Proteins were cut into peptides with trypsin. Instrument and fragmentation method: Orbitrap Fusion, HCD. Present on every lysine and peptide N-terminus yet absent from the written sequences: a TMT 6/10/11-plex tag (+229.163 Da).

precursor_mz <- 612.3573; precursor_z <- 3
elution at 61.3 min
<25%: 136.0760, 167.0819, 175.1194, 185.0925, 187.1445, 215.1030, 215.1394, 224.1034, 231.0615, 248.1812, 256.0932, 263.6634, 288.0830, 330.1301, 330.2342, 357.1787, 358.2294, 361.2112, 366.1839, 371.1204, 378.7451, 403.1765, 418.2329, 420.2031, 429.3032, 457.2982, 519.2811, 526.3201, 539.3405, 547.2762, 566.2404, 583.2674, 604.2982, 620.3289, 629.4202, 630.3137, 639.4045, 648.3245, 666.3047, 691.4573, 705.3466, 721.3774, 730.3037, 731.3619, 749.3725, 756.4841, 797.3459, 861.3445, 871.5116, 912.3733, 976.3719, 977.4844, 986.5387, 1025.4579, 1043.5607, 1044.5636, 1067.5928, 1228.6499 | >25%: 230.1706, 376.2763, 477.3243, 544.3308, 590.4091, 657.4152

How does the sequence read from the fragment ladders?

The precursor's neutral mass is 1834.050 Da, given m/z 612.3573 and charge 3+.

For the y series, read from the C-terminus and start from water plus a proton (19.018):
y1 376.2763: +357.2585 = K(+229.16)
y2 477.3243: +101.0480 = T
y3 590.4091: +113.0848 = L/I
y4 691.4573: +101.0482 = T
What remains between the final y ion and the whole peptide (MH+)? 1143.60 = residues left unassigned

b ladder, starting at 1.007 for a proton, read from the N-terminus:
b1 358.2294: +357.2221 = Q with the terminal +229.16
b2 457.2982: +99.0688 = V
b3 544.3308: +87.0326 = S
b4 657.4152: +113.0844 = L/I
b5 756.4841: +99.0689 = V
b6 871.5116: +115.0275 = D
b7 986.5387: +115.0271 = D
b8 1043.5607: +57.0220 = G

From b 1043.5607, y 691.4573 and the neutral mass: 101.05 = T

The sequence assigned to this spectrum is QVSIVDDGTTITK, and its computed mass is 1834.045 Da. The masses do not tell L from I, so that choice is not read from the ladders.

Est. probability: 99%
Explained peaks: 477.32 [y(2)], 657.42 [b(4)], 544.33 [b(3)], 376.28 [y(1)], 590.41 [y(3)], 230.17 [tag ion], 756.48 [b(5)], 457.30 [b(2)], 358.23 [b(1)], 691.46 [y(4)], 187.14 [int. TI-CO], 871.51 [b(6)], 526.32 [b(3)-H2O], 639.40 [b(4)-H2O], 986.54 [b(7)], 629.42 [a(4)], 1044.56 [b(8) isotope], 1043.56 [b(8)], 231.06 [int. DD], 330.13 [int. VDD], 215.10 [int. VD], 330.23 [a(1)], 215.14 [int. TI], 429.30 [a(2)], 288.08 [int. DDG]
Probable second peptide in the scan: MGETTIDMM[+15.9949]YGGMR, charge 3, m/z 613.28; its peaks: 175.12 [y(1)], 418.23 [b(2)], 420.20 [y(4)], 547.28 [b(3)], 583.27 [y(5)], 648.32 [b(4)], 730.30 [y(6)], 749.37 [b(5)], 861.34 [y(7)], 976.37 [y(8)], 977.48 [b(7)]